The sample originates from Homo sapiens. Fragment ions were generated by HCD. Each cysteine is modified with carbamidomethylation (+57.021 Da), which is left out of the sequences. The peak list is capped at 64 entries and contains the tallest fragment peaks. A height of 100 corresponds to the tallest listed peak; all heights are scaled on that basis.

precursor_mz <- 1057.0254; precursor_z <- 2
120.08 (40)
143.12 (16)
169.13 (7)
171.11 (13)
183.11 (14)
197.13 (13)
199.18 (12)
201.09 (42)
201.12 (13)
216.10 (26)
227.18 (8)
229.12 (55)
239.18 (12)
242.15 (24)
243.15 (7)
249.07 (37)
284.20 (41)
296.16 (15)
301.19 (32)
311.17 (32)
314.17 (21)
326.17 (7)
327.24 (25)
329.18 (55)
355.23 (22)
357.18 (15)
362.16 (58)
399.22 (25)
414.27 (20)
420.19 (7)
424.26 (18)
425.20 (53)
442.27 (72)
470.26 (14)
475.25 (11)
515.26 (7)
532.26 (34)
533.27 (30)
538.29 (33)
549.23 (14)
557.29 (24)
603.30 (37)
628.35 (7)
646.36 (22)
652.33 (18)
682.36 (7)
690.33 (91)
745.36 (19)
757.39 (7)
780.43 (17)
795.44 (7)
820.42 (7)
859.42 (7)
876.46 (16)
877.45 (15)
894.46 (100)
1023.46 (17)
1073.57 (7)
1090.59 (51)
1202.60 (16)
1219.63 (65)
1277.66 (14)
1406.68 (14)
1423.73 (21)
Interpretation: [-17.0265]-QLAELNKNPVEGFSAGLIDD
Posterior probability: 99%
Calculated monoisotopic mass: 2112.0375 Da
Precursor error: -0.6 ppm
Share of listed intensity explained: 76%
Bond coverage: 14 of 19
Protein's organism: Homo sapiens
Observed mass: 2112.036 Da
Order not fixed by the main ion series: Q1-A3, P9-V10, G12-F13
Assignments:
- 249.07: y2
- 362.16: y3
- 475.25: y4
- 532.26: y5
- 603.30: y6
- 690.33: y7
- 1023.46: y10
- 296.16: b3
- 425.20: b4
- 538.29: b5
- 652.33: b6
- 780.43: b7
- 894.46: b8
- 1090.59: b10
- 1219.63: b11
- 1423.73: b13
- 876.46: b17²⁺
- 877.45: b8-NH3
- 1073.57: b10-NH3
- 1202.60: b11-NH3
- 1406.68: b13-NH3
- 197.13: a2
- 143.12: int. GL-CO
- 171.11: int. GL
- 199.18: int. LI-CO
- 201.09: int. AE
- 201.12: int. VE-CO
- 216.10: int. SAG
- 227.18: int. LI
- 229.12: int. VE
- 242.15: int. AGL
- 243.15: int. NK
- 284.20: int. GLI
- 311.17: int. NPV
- 314.17: int. LAE
- 326.17: int. PVE
- 329.18: int. SAGL
- 355.23: int. AGLI
- 357.18: int. ELN
- 399.22: int. GLID
- 120.08: F immonium